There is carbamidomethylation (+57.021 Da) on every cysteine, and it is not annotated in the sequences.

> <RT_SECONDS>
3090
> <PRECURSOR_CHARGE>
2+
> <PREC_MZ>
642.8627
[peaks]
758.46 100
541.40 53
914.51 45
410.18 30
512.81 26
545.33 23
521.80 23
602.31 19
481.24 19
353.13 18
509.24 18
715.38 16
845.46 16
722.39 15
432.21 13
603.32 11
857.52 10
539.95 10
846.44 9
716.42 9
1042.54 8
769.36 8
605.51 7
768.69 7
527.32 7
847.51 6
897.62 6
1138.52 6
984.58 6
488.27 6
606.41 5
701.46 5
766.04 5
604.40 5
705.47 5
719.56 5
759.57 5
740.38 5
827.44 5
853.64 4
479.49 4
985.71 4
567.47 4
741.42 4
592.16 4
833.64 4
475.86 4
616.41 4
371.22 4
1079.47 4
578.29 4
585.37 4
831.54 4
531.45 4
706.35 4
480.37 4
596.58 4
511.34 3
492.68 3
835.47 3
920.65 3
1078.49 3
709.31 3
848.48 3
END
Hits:
* ELQGVNVIDAVK, secure
Theoretical neutral mass: 1283.7085 Da; Precursor error: +1.8 ppm; Share of listed intensity explained: 51%; Cleavages seen: 8 of 11; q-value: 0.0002; Measured neutral mass: 1283.711 Da
Peak annotations: 432.21 [y4], 545.33 [y5], 758.46 [y7], 857.52 [y8], 914.51 [y9], 1042.54 [y10], 521.80 [y10^2+], 578.29 [y11^2+], 371.22 [b3], 1138.52 [b11], 512.81 [y10-18^2+], 353.13 [b3-18], 410.18 [b4-18], 509.24 [b5-18], 722.39 [b7-18], 835.47 [b8-18], 759.57 [y7 isotope]

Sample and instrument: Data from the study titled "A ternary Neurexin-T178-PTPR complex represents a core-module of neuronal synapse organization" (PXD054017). The study's record names Mus musculus and Rattus norvegicus. Digestion enzyme: trypsin. Peptides were fragmented with CID. Expect fragment mass errors of up to 0.5 m/z.